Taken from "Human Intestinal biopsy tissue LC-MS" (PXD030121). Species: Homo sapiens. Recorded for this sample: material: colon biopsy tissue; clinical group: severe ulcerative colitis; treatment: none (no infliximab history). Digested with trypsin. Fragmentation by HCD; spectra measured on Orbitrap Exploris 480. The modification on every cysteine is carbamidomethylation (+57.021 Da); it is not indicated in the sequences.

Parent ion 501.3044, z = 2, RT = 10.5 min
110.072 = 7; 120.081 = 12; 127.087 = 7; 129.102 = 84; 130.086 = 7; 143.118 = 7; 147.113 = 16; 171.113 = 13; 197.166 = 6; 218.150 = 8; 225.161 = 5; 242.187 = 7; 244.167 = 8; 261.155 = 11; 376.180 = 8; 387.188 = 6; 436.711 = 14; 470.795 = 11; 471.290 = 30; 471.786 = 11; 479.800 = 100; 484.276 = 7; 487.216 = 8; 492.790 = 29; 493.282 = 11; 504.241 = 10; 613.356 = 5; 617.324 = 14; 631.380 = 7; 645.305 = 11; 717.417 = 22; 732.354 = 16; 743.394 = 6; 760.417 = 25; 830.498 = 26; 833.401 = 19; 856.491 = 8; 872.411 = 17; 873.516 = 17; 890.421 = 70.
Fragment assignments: {"147.113": "y1", "218.150": "y2", "631.380": "y5", "760.417": "y6", "873.516": "y7", "242.187": "b2", "613.356": "b5", "129.102": "y1-18", "130.086": "y1-17", "743.394": "y6-17", "225.161": "b2-17", "492.790": "p-17(2+)"}
Match: KLEELK[Carbamyl]AK
Chance of being right: 0.90
Also possible: -
PTMs: carbamylation on K6 | Formula: C44H80N12O14 | Theoretical neutral mass: 1000.5917 Da | Matched intensity: 31% | Backbone bonds with an ion: 6 of 7 | Measured neutral mass: 1000.594 Da